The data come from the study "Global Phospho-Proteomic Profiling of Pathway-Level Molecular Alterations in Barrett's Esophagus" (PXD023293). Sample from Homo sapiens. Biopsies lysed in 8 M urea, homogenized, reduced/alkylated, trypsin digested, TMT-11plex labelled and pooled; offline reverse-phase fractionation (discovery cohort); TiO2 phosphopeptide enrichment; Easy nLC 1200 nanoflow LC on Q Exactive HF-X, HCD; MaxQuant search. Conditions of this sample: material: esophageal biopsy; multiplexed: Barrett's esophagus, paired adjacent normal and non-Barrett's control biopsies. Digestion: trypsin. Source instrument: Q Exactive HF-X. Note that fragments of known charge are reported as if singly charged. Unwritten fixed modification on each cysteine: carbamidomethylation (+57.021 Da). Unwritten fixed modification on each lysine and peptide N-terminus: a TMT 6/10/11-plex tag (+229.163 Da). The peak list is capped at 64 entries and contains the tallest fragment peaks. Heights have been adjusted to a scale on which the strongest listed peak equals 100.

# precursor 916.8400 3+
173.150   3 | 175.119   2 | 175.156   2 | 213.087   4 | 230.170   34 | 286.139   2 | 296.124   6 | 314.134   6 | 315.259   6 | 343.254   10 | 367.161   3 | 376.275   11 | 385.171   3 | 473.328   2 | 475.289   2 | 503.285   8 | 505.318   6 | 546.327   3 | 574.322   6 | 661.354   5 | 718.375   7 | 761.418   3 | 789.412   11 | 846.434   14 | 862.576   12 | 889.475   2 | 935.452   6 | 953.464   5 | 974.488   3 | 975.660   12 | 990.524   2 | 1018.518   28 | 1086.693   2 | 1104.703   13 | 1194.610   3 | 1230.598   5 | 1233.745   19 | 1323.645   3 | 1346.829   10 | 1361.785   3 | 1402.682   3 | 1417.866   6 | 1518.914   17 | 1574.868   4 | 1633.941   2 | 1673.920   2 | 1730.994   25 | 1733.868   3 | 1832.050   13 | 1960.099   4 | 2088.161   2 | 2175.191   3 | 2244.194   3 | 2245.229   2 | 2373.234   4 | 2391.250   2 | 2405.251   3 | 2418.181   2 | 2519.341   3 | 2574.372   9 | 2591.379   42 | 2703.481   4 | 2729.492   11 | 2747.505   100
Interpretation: LCASGAGATPDTAIEEIKEK
Confidence in the match: confident
Mods: only the fixed ones; Chemical formula: C110[13C]12H205N26[15N]3O39S; Monoisotopic mass: 2747.4984 Da; From protein: Cytosolic Fe-S cluster assembly factor NUBP1 (NUBP1, P53384); Position in protein: 30-49; Neutral mass: 2747.498 Da; Residues the ladder does not order: none
Peak annotations:
173.150   3 none | 175.119   2 none | 175.156   2 none | 213.087   4 int PD | 230.170   34 tag ion | 286.139   2 none | 296.124   6 int TPD-H2O | 314.134   6 int TPD | 315.259   6 a1 | 343.254   10 b1 | 367.161   3 none | 376.275   11 y1 | 385.171   3 int ATPD | 473.328   2 none | 475.289   2 a2 | 503.285   8 b2 | 505.318   6 y2 | 546.327   3 a3 | 574.322   6 b3 | 661.354   5 b4 | 718.375   7 b5 | 761.418   3 a6 | 789.412   11 b6 | 846.434   14 b7 | 862.576   12 y3 | 889.475   2 none | 935.452   6 none | 953.464   5 none | 974.488   3 none | 975.660   12 y4 | 990.524   2 a9 | 1018.518   28 b9 | 1086.693   2 y5-H2O | 1104.703   13 y5 | 1194.610   3 none | 1230.598   5 b11 | 1233.745   19 y6 | 1323.645   3 none | 1346.829   10 y7 | 1361.785   3 none | 1402.682   3 b13 | 1417.866   6 y8 | 1518.914   17 y9 | 1574.868   4 none | 1633.941   2 y10 | 1673.920   2 none | 1730.994   25 y11 | 1733.868   3 none | 1832.050   13 y12 | 1960.099   4 y14 | 2088.161   2 y16 | 2175.191   3 y17 | 2244.194   3 b18 | 2245.229   2 none | 2373.234   4 b19 | 2391.250   2 none | 2405.251   3 none | 2418.181   2 none | 2519.341   3 none | 2574.372   9 none | 2591.379   42 none | 2703.481   4 none | 2729.492   11 none | 2747.505   100 none